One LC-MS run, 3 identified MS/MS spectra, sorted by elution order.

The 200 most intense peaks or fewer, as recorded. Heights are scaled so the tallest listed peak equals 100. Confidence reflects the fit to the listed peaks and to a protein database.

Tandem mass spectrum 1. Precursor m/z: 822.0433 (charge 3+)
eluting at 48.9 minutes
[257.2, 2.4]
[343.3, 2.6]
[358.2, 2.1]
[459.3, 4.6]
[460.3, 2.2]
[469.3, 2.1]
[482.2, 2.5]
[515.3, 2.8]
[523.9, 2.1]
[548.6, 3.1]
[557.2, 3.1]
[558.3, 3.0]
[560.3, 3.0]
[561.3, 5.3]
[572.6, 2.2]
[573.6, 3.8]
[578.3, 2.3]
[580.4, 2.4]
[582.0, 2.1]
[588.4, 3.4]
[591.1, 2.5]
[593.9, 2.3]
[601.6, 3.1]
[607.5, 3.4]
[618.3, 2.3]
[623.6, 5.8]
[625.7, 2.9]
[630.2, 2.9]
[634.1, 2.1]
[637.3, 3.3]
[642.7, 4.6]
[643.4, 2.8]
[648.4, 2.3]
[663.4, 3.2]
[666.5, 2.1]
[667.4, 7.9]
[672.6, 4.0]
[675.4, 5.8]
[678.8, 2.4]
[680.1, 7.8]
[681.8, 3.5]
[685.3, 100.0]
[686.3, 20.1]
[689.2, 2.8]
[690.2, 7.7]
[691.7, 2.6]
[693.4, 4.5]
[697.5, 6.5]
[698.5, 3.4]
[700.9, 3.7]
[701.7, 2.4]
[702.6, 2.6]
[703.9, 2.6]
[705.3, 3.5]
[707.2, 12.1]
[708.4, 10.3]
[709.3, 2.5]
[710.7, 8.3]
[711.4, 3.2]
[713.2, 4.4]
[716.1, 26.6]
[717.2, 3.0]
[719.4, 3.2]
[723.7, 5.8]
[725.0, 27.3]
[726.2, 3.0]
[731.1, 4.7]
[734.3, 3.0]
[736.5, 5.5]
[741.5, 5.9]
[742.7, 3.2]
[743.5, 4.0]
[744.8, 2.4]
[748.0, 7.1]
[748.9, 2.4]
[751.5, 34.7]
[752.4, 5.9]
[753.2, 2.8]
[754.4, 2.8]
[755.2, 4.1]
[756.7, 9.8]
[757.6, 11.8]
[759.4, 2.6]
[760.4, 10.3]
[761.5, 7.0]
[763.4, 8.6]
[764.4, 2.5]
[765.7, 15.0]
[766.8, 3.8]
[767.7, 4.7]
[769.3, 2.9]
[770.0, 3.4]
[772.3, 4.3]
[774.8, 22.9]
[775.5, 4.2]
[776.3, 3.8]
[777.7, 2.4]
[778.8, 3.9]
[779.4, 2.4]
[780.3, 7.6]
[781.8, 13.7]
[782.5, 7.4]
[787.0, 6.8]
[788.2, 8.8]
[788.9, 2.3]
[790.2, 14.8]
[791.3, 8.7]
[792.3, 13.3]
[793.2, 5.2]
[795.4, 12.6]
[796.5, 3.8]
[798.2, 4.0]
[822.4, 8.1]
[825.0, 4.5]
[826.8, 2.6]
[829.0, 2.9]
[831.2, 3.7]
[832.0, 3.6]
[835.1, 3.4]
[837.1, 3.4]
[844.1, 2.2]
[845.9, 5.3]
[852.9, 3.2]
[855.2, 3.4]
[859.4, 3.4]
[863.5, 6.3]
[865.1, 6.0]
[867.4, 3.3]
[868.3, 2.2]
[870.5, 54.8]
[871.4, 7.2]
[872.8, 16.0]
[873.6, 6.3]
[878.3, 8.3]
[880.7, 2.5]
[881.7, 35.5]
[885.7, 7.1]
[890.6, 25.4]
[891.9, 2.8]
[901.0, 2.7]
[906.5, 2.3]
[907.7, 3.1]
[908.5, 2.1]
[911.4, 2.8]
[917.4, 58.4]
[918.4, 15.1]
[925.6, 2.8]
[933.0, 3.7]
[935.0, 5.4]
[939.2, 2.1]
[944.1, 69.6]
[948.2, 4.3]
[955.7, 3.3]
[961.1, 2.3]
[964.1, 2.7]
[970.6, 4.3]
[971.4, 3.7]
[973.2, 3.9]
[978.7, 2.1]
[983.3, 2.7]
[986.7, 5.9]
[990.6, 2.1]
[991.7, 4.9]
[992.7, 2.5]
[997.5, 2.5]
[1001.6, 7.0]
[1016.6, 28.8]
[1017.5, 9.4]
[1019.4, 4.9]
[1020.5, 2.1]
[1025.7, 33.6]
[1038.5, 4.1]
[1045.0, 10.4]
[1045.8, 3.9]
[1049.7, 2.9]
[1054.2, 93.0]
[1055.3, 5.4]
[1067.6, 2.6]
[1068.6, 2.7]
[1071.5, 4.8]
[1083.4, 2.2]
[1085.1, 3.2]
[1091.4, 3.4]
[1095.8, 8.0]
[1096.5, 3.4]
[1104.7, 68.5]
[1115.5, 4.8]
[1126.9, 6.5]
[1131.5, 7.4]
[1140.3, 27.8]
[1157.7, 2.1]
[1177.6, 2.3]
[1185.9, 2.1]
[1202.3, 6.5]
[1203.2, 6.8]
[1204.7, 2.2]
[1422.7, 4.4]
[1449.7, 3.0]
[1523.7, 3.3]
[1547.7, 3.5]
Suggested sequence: ANATGYFSGNDHNVVTMPPTADGK, very high, 99%
Calculated monoisotopic mass: 2463.1125 Da
Organism: Mus musculus
Assigned peaks: 358.2 [b4] | 578.3 [b6] | 588.4 [y6] | 685.3 [y7] | 686.3 [y7 13C] | 707.2 [b7-H2O] | 725.0 [b14^2] | 760.4 [y22^3] | 765.7 [b15-H2O^2 or b15-NH3^2] | 774.8 [b15^2] | 795.4 [b8-NH3] | 796.5 [b8-NH3 13C] | 870.5 [y17^2] | 881.7 [b17-H2O^2] | 890.6 [b17^2] | 917.4 [y9] | 918.4 [y9 13C] | 944.1 [y18^2] | 983.3 [b10] | 1016.6 [y10] | 1017.5 [y10 13C] | 1025.7 [y19^2] | 1045.0 [y20-H2O^2] | 1054.2 [y20^2] | 1104.7 [y21^2] | 1115.5 [y11] | 1140.3 [y22^2] | 1547.7 [b15]

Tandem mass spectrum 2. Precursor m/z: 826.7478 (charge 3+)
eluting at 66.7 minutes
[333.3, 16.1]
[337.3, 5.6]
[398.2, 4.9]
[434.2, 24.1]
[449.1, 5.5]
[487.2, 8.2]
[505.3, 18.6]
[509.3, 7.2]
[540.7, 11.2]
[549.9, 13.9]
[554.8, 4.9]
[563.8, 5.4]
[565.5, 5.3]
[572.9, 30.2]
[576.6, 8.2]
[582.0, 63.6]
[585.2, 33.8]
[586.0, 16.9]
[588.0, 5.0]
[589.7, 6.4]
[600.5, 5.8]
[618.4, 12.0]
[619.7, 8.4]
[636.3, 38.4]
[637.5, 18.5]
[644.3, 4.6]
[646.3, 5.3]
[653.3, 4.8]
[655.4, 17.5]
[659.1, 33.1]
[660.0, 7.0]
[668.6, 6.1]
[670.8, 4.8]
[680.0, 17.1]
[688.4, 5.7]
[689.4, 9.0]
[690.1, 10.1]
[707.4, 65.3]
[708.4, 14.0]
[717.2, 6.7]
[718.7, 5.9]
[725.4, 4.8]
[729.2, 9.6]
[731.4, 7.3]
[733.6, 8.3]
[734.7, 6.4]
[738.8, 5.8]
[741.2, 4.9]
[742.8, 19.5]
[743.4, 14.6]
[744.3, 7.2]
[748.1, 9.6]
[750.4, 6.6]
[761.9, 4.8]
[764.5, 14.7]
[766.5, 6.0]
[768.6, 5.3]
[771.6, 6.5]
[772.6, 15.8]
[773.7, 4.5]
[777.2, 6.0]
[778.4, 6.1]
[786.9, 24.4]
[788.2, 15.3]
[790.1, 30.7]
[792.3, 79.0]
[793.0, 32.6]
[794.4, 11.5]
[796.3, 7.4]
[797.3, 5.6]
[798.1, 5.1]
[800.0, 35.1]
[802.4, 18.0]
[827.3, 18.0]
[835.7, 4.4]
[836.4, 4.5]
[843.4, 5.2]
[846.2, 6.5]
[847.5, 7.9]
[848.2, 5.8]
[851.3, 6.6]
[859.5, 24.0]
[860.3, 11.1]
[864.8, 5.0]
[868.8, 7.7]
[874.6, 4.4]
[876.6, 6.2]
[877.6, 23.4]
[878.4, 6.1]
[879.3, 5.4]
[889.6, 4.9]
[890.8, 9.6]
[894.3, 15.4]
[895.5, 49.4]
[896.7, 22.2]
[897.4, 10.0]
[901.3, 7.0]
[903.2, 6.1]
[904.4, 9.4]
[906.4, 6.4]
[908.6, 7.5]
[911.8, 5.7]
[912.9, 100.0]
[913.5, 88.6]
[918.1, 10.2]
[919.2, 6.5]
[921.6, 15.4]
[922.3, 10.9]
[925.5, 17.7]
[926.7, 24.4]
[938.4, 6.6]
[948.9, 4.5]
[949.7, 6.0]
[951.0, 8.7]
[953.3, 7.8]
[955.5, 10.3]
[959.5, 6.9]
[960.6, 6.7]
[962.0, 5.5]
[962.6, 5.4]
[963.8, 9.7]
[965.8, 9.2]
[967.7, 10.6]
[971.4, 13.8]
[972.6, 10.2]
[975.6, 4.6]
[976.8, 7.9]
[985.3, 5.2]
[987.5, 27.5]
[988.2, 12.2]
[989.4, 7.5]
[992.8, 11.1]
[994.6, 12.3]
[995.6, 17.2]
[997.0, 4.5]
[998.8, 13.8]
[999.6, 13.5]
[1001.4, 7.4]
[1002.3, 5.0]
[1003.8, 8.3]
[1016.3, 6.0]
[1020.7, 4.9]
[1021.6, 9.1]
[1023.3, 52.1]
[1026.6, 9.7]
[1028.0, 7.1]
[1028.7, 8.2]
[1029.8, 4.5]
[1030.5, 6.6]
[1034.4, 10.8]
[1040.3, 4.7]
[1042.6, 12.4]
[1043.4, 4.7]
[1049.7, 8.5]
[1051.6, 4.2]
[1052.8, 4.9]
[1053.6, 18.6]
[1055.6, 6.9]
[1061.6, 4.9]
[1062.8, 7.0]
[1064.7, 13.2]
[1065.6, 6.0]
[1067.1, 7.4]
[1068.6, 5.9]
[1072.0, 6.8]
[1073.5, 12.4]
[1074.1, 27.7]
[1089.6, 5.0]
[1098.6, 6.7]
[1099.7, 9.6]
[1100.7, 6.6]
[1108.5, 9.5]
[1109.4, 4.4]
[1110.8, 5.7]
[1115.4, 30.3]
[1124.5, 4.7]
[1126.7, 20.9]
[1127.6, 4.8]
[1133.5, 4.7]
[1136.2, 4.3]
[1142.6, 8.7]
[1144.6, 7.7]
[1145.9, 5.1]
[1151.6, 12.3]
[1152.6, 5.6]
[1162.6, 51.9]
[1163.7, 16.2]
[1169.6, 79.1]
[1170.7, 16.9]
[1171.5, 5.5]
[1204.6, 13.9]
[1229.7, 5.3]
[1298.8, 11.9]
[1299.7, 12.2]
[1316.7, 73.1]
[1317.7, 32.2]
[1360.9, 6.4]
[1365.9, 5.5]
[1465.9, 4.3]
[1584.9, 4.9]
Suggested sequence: LPSLQTGNTDAAFPAVSTAMATTGR, high, 90%
Calculated monoisotopic mass: 2477.2220 Da
Assigned peaks: 333.3 [y3] | 434.2 [y4] | 505.3 [y5] | 582.0 [y12^2] | 585.2 [b12^2] | 636.3 [y6] | 637.5 [y6 13C] | 655.4 [y13^2] | 659.1 [b13^2] | 689.4 [y7-H2O] | 707.4 [y7] | 708.4 [y7 13C] | 742.8 [b15^2] | 792.3 [b16^2] | 877.6 [b18-H2O^2] | 895.5 [y9] | 896.7 [y9 13C] | 912.9 [b19-H2O^2] | 987.5 [b20^2] | 994.6 [y10] | 1023.3 [b21^2] | 1034.4 [y21^2] | 1073.5 [b22^2] | 1098.6 [b11] | 1151.6 [b12-H2O] | 1162.6 [y12] | 1163.7 [y12 13C] | 1169.6 [b12] | 1170.7 [b12 13C] | 1316.7 [b13] | 1317.7 [b13 13C]

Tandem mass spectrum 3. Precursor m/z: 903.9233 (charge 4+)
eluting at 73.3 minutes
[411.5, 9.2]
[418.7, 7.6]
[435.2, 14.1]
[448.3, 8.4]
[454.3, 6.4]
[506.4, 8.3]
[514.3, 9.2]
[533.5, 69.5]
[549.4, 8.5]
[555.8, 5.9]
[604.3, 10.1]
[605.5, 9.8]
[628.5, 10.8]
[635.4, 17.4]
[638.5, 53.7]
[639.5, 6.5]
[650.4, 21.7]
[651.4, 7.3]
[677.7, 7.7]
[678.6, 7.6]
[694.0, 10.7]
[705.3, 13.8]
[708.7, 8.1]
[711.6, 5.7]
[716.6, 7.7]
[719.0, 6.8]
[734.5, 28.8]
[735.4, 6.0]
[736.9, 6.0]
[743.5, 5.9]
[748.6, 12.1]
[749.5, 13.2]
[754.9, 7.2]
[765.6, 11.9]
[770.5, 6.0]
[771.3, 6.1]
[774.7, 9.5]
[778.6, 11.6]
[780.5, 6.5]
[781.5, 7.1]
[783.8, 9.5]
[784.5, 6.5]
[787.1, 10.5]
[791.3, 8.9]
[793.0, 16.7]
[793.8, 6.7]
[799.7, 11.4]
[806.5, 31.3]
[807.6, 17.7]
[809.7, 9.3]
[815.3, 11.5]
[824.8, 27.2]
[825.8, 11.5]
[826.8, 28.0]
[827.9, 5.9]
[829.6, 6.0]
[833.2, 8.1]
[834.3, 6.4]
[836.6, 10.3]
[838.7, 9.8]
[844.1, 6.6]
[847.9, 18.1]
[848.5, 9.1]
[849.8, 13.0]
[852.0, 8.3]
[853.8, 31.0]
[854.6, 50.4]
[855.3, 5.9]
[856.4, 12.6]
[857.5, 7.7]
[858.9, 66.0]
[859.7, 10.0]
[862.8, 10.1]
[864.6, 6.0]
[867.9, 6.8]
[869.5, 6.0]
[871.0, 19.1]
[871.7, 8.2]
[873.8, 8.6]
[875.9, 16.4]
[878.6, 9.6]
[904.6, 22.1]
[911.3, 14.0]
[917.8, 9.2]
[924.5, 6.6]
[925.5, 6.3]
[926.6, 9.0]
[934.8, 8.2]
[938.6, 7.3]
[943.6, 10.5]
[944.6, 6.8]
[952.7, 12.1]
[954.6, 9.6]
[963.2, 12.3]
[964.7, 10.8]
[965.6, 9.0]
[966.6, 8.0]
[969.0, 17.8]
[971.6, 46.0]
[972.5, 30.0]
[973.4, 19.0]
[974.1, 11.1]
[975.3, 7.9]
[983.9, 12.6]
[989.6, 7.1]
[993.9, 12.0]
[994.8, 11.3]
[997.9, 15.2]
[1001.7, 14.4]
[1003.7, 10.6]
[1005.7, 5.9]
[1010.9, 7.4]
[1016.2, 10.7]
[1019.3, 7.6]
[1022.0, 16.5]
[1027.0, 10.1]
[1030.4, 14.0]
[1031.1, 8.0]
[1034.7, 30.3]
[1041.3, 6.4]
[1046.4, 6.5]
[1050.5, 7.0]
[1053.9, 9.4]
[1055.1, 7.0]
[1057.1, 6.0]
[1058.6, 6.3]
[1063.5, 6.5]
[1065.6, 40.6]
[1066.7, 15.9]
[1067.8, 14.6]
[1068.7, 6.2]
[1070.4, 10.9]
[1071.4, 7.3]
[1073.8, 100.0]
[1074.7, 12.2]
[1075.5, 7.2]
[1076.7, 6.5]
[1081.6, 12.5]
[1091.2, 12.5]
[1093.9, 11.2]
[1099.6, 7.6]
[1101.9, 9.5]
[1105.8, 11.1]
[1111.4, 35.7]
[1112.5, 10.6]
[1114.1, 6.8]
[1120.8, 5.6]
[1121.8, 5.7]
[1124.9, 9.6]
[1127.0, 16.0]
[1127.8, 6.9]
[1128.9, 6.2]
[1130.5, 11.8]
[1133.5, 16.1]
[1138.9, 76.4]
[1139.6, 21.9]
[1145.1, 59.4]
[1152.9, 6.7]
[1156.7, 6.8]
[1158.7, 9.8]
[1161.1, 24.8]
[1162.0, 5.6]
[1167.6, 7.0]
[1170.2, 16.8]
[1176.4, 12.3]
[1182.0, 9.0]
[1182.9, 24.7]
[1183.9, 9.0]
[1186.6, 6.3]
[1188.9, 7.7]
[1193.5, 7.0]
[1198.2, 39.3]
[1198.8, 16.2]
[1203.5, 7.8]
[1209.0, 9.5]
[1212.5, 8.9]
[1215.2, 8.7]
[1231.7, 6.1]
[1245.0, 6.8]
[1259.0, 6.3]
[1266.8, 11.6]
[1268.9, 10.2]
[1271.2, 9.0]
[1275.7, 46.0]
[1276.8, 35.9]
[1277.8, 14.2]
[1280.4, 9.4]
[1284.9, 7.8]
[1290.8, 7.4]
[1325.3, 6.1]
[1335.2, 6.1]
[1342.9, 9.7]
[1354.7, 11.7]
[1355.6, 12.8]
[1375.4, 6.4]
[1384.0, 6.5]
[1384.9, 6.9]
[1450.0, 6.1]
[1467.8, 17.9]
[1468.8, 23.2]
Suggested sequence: SQAWMSYAGENELPSQWADSVPLPGYIEAYPR, high, 90%
Calculated monoisotopic mass: 3611.6667 Da
Assigned peaks: 435.2 [y3] | 506.4 [y4] | 533.5 [y9^2] | 604.3 [b5] | 635.4 [y5] | 638.5 [y11^2] | 748.6 [y6] | 854.6 [b7] | 917.8 [y16^2] | 1065.6 [y9] | 1066.7 [y9 13C] | 1073.8 [y19^2] | 1111.4 [b10] | 1112.5 [b10 13C] | 1275.7 [y11] | 1276.8 [y11 13C] | 1354.7 [b12] | 1467.8 [b13]

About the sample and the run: Species in the dataset: Mus musculus and Rattus norvegicus. Sample conditions: material: brain membrane fraction; treatment: affinity purification with anti-NRX1A; method: Orbitrap Elite, CID top10. The protease here was trypsin. Fragmentation was done with CID. Low-resolution MS/MS; allow 0.5 m/z on fragment masses.